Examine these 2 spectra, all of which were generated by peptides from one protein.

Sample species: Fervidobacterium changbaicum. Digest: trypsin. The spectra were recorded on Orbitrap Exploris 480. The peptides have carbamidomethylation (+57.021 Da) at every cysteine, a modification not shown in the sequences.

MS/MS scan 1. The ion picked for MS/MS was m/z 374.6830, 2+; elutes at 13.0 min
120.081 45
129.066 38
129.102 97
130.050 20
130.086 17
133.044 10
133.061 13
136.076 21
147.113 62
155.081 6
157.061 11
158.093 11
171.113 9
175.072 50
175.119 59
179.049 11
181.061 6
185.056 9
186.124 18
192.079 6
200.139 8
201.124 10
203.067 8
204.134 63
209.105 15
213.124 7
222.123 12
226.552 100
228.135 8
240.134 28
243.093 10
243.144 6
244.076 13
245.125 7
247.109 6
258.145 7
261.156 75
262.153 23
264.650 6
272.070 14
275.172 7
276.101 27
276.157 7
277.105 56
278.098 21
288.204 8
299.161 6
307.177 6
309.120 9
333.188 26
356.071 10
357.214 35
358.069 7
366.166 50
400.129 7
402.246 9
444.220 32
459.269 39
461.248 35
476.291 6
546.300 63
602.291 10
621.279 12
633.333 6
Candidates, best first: {"DSSGNLR": 0.99}
Fragment matches:
- y5, 546.300
- y1, 175.119
- prec-NH3^2, 366.166
- a2, 175.072
- y4, 459.269
- y1-NH3, 158.093
- b2-H2O, 185.056
- y3, 402.246
- y2, 288.204
- b2, 203.067
- y6, 633.333
- y5-H2O^2, 264.650

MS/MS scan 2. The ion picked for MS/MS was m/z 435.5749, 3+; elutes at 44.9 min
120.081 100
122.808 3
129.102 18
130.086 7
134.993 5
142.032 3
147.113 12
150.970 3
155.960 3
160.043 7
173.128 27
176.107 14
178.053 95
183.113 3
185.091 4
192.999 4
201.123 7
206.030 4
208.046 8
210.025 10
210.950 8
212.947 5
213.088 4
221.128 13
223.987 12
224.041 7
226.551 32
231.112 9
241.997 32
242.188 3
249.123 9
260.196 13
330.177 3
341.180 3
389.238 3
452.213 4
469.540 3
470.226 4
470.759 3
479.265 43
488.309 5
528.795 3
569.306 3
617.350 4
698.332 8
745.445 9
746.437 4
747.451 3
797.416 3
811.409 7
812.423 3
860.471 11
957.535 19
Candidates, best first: {"FTVPDKEVEIK": 0.99}
Fragment matches:
- imm(F), 120.081
- y8^2, 479.265
- int(TV-CO), 173.128
- y1-H2O, 129.102
- a2, 221.128
- y2, 260.196
- y1, 147.113
- y7, 860.471
- b2-H2O, 231.112
- b2, 249.123
- y6, 745.445
- int(PDKEVE), 698.332
- int(TV), 201.123
- y1-NH3, 130.086
- y4, 488.309
- y5, 617.350
- int(PD-CO), 185.091
- int(PD), 213.088
- int(PDKE), 470.226
- int(TV-H2O), 183.113
- int(PDK), 341.180
- y9^2, 528.795
- b3-H2O, 330.177
- y3, 389.238

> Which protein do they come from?
Ig-like domain (Group 3) (CBS1_04245, A0ABX5QRR5).

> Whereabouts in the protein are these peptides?
DSSGNLR (142-148), FTVPDKEVEIK (550-560).

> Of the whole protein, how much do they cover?
The protein has 656 residues and they cover 18 of them (3%).